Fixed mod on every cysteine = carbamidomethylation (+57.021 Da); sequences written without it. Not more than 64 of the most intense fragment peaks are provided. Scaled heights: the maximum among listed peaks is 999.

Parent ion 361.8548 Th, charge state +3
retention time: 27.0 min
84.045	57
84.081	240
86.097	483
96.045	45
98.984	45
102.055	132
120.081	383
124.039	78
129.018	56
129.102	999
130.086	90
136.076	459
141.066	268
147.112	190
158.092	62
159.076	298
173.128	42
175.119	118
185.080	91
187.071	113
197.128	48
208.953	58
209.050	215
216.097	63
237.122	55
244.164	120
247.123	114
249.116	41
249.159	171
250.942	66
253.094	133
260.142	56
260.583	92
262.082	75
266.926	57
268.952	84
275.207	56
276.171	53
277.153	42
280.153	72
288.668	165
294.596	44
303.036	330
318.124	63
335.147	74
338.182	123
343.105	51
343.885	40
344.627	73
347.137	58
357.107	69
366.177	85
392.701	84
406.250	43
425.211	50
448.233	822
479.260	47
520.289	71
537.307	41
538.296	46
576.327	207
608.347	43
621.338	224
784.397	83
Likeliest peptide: GELYTNMKK
Confidence: 99%
PTMs: none; Backbone bonds with an ion: 7 of 8; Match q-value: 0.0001; Protein match: Foldase protein PrsA (prsA, A0ABM5LUI5); Species: Bacillus atrophaeus; Measured neutral mass: 1082.543 Da; Residues the ladder does not order: G1-E2
Assigned peaks: immonium E-H2O (84.045), immonium K-NH3 (84.081), immonium L/I (86.097), immonium E (102.055), y1-H2O (129.102), y1-NH3 (130.086), immonium Y (136.076), y1 (147.112), a2 (159.076), b2 (187.071), y2 (275.207), int(TNM) (347.137), y6++ (392.701), y3 (406.250), y4 (520.289), y5 (621.338), y6 (784.397)

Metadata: Sample organism: Bacillus atrophaeus ATCC 9372. The sample: strain: ATCC 9372; material: spores; extract: SDS-PAGE single band, trypsin digest. Protein cleavage by trypsin. Spectra from Q Exactive HF.